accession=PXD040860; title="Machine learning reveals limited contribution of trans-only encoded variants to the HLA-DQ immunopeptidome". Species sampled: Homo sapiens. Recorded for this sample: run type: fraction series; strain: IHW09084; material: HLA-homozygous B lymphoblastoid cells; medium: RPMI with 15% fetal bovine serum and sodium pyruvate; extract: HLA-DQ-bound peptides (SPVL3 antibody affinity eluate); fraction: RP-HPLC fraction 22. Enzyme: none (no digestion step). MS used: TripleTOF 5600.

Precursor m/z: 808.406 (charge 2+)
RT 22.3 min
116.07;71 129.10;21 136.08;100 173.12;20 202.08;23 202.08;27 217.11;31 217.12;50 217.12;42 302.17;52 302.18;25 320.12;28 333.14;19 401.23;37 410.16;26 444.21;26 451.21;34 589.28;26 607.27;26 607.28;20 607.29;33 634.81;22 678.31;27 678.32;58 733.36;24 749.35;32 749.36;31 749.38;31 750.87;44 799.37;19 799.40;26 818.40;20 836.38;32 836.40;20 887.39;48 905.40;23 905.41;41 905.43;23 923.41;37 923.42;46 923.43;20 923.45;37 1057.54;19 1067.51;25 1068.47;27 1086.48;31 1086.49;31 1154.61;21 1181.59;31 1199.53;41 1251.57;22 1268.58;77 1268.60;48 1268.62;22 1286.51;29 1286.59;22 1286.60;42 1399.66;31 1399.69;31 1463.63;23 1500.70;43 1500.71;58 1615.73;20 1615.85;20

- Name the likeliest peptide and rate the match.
  SNNKYAASSYLSLTP - 99%

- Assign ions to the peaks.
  {"116.07": "y_1", "136.08": "immonium Y", "202.08": "b_2", "217.12": "y_2", "302.17": "internal SLT", "444.21": "b_4", "451.21": "internal SSYL", "589.28": "b_5-H2O", "607.28": "b_5", "634.81": "b_12-H2O^2", "678.32": "b_6", "749.36": "b_7", "750.87": "b_14^2", "799.40": "prec-H2O^2", "836.38": "b_8", "905.41": "b_9-H2O", "923.42": "b_9", "1068.47": "b_10-H2O", "1086.49": "b_10", "1268.60": "b_12-H2O", "1286.60": "b_12", "1399.69": "b_13", "1500.71": "b_14"}

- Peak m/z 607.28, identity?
  At m/z 607.28: b_5, corresponding to the first 5 residues (SNNKY), charge 1+.

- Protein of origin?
  Immunoglobulin lambda-1 light chain (P0DOX8), residues 172 to 186 (other genes whose proteins hold it: 7).

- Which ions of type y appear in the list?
  y1 and y2.